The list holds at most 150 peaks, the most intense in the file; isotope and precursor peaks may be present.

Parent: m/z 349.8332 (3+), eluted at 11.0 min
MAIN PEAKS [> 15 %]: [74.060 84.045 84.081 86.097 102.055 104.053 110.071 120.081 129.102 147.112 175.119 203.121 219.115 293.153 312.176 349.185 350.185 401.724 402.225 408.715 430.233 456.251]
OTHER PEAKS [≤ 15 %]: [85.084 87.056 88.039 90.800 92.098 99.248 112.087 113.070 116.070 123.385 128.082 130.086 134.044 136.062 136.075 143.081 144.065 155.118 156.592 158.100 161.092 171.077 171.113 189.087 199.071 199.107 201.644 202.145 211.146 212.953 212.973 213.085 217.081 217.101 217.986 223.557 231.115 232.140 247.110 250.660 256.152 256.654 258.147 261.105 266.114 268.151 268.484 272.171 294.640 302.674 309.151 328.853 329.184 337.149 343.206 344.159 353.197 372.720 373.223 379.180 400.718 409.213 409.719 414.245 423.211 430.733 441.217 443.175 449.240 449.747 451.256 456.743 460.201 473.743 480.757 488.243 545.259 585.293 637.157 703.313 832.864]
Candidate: KDTDFEHR (highly likely)
Formula: C44H66N14O16 | Error: -0.3 ppm | Share of listed intensity explained: 25% | Bonds covered: 5 of 7 | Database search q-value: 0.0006 | Stretches of unproven order: K1-T3
Explained peaks:
immonium K-NH3	84.081
y1	175.119
immonium F	120.081
immonium E	102.055
y2	312.176
immonium T	74.060
immonium E-H2O	84.045
immonium H	110.071
b4	460.201
immonium D	88.039
y3-H2O	423.211
y5	703.313
b4-NH3	443.175
p-NH3³⁺	344.159
y3	441.217
immonium K-NH3 M+1	85.084
immonium R-NH3	112.087
y2²⁺	156.592

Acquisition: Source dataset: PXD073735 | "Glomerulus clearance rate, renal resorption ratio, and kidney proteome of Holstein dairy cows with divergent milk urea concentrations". Sample from Bos taurus. Proteolytic enzyme: trypsin. The mass spectrometer was Q Exactive HF.